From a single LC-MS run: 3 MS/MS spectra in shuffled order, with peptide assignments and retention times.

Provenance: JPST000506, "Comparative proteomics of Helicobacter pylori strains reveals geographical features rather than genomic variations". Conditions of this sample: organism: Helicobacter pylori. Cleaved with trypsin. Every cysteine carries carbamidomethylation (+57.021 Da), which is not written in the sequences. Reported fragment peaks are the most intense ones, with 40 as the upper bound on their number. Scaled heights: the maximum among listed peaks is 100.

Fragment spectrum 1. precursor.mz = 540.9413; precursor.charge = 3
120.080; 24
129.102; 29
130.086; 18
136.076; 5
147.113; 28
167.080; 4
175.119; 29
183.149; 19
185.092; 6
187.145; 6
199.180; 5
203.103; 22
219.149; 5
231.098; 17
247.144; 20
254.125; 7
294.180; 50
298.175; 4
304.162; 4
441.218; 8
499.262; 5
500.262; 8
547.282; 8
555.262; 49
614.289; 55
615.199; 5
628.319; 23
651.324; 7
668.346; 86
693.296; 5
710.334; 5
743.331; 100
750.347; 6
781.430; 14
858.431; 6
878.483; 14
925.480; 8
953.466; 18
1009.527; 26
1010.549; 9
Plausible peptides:
- NRIDDEPILNHER (confident, 99%)
Fragment matches:
m/z 175.119: y1
m/z 254.125: b2-NH3
m/z 304.162: y2
m/z 441.218: y3
m/z 499.262: b4
m/z 555.262: y4
m/z 614.289: b5
m/z 651.324: y5-NH3
m/z 668.346: y5
m/z 743.331: b6
m/z 781.430: y6
m/z 878.483: y7
m/z 953.466: b8
RT (min): 67.3

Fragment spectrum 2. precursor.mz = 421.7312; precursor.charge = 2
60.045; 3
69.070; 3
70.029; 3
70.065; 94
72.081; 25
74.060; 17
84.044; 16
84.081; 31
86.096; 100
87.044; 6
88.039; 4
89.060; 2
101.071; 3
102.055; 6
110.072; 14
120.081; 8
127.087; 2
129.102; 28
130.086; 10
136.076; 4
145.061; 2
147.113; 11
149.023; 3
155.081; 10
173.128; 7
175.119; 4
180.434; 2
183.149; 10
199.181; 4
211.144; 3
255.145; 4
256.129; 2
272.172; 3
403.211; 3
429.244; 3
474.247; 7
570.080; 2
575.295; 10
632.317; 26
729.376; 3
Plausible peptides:
- LPGTAMPR (confident, 99%)
Fragment matches:
m/z 70.065: immonium P
m/z 74.060: immonium T
m/z 86.096: immonium L/I
m/z 127.087: internal PG-CO
m/z 155.081: internal PG
m/z 175.119: y1
m/z 183.149: a2
m/z 211.144: b2
m/z 255.145: y2-NH3
m/z 256.129: internal PGT
m/z 272.172: y2
m/z 403.211: y3
m/z 474.247: y4
m/z 575.295: y5
m/z 632.317: y6
m/z 729.376: y7
RT (min): 45.5

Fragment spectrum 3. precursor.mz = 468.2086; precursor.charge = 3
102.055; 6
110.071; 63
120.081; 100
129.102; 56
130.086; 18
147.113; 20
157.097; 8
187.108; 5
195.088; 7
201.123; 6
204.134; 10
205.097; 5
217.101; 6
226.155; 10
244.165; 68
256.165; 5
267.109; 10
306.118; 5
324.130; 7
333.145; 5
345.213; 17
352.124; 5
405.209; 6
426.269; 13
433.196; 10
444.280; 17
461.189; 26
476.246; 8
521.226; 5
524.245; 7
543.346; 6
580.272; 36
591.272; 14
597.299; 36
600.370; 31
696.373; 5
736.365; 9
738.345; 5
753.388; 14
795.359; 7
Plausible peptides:
- HEGHFGFN[Deamidated]ASNGK (confident, 98%)
Fragment matches:
m/z 102.055: immonium E
m/z 110.071: immonium H
m/z 120.081: immonium F
m/z 129.102: y1-H2O
m/z 130.086: y1-NH3
m/z 147.113: y1
m/z 187.108: y2-NH3
m/z 195.088: internal GH
m/z 204.134: y2
m/z 205.097: internal FG
m/z 267.109: b2
m/z 306.118: b3-H2O
m/z 324.130: b3
m/z 333.145: b6++
m/z 405.209: y4
m/z 433.196: a4
m/z 461.189: b4
m/z 476.246: y5
m/z 591.272: y6
m/z 738.345: y7
m/z 795.359: y8
RT (min): 45.1